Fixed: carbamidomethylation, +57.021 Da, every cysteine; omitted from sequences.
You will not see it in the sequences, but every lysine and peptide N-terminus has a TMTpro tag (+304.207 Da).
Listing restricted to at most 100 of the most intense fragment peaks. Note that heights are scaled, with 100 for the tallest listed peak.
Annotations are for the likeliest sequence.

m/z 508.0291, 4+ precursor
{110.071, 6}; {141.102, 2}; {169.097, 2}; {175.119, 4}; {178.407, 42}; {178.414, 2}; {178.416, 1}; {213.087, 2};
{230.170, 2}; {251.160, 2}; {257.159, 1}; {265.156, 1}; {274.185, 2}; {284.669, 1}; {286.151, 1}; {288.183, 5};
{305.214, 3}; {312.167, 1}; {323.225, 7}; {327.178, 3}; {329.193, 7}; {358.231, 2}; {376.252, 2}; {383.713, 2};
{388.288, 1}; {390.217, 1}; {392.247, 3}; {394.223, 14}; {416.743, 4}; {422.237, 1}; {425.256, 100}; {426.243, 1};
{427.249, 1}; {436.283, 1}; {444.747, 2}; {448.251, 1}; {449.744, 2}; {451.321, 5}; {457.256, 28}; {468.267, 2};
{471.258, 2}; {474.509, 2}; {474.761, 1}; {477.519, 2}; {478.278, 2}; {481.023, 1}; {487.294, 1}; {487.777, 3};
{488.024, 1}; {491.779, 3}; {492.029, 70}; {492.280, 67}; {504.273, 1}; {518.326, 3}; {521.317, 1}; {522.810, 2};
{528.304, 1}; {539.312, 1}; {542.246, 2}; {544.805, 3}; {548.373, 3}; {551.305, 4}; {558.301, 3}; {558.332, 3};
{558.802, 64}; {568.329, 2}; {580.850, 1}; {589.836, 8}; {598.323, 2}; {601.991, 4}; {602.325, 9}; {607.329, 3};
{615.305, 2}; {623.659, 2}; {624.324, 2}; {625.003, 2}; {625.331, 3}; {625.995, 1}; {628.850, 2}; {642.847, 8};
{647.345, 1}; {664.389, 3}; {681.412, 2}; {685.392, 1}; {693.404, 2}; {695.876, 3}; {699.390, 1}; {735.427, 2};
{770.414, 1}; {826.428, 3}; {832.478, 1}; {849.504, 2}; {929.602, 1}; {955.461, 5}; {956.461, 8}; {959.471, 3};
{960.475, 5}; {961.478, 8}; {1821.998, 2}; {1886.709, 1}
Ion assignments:
175.119: y1 +R
329.193: y3 +PG
457.256: y8^2+
288.183: b2^2+ +NR
394.223: b4^2+ +PD
444.747: b5^2+ +T
558.802: b7^2+ +LD
607.329: b8^2+ +P
642.847: b9^2+ +A
699.390: b10^2+ +L
312.167: y3-17
468.267: y4-17
568.329: y5-64
615.305: y5-17
681.412: y6-64
849.504: y8-64
425.256: y8-64^2+
558.332: b2-17
770.414: b4-17
492.280: b6-18^2+
598.323: b8-18^2+
492.029: p-64^4+
542.246: PDTLD internal
305.214: intact tag
Sequence: NRPDTLDPALM[Oxidation]RPGR, very strong
Modifications: oxidation on M11; Chemical formula: C79[13C]7H146N26[15N]2O26S; Monoisotopic mass: 2028.0859 Da; Error: +0.7 ppm; Protein match: 26S proteasome regulatory subunit 7 (PSMC2, P35998); Termini: one end was not made by the enzyme; Residues the ladder does not order: N1-R2, P3-D4, L6-D7, M11-R12, P13-G14

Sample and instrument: This sample is of Homo sapiens origin. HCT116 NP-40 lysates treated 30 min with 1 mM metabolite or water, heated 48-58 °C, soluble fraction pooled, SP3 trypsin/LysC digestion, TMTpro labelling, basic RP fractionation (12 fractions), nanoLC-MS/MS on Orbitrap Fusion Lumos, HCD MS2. The protease here was trypsin. Data were collected with HCD fragmentation on Orbitrap Fusion Lumos.